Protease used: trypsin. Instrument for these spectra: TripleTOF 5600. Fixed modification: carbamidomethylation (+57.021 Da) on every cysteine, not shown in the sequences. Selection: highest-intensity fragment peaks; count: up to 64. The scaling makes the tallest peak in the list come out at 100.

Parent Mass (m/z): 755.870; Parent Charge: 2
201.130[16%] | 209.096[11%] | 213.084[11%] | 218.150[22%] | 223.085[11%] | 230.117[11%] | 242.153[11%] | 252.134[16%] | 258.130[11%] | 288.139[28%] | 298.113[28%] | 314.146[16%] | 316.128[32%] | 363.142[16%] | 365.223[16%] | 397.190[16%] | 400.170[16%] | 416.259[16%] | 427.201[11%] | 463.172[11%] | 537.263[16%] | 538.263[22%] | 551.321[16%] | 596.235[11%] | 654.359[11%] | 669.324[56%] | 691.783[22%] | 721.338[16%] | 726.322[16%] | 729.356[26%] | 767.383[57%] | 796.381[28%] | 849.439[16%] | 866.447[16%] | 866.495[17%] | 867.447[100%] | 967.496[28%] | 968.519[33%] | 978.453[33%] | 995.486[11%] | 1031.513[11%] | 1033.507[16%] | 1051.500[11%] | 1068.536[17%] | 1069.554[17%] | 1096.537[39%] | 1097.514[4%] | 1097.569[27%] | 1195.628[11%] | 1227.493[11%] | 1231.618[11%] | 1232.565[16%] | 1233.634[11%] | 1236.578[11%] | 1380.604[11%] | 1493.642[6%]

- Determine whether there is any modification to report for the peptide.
  Modifications to report: none.

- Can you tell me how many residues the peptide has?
  Number of residues: 13.

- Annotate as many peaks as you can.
  218.150 -> y2 | 365.223 -> y3 | 867.447 -> y8 | 995.486 -> y9 | 1096.537 -> y10 | 1195.628 -> y11 | 316.128 -> b2 | 849.439 -> y8-H2O | 978.453 -> y9-NH3 | 298.113 -> b2-H2O | 397.190 -> b3-H2O | 288.139 -> a2

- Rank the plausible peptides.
  EWVTQASGTWFAK, 99%

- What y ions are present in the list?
  y2, y3, y8, y9, y10 and y11.